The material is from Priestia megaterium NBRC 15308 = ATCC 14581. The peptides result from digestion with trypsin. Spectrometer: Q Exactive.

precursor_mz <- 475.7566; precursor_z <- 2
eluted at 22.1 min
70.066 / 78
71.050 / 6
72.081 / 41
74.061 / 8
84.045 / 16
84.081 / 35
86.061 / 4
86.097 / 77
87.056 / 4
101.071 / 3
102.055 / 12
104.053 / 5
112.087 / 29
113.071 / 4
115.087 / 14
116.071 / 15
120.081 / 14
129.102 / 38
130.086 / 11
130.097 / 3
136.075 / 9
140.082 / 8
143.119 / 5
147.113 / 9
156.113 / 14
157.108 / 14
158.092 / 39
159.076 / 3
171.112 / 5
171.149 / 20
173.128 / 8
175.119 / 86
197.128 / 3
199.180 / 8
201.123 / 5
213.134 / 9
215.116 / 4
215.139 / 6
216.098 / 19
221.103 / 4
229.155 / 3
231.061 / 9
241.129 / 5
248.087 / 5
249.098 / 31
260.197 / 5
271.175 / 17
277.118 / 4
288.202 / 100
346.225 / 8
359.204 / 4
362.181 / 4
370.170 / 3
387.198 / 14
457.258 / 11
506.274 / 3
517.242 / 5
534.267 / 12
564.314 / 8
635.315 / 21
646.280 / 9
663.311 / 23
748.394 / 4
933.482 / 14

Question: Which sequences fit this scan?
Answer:
1. RTEFELR (firm, 99%)

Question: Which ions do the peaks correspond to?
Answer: [(74.061, "imm T"), (84.045, "imm E-H2O"), (86.097, "imm L/I"), (102.055, "imm E"), (112.087, "imm R-NH3"), (120.081, "imm F"), (157.108, "y1-H2O"), (158.092, "y1-NH3"), (175.119, "y1"), (241.129, "b2-NH3"), (271.175, "y2-NH3"), (277.118, "internal-EF"), (288.202, "y2"), (359.204, "a3"), (370.170, "b3-NH3"), (387.198, "b3"), (506.274, "a4"), (517.242, "b4-NH3"), (534.267, "b4"), (564.314, "y4"), (635.315, "a5"), (646.280, "b5-NH3"), (663.311, "b5")]

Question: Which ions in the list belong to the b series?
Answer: b3, b4 and b5.

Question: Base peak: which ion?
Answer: The peak at m/z 288.202 comes from y2, that is, the last 2 residues (LR), charge 1+.

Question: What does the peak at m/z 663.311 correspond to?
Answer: Peak m/z 663.311 -> b5: the first 5 residues (RTEFE), charge 1+.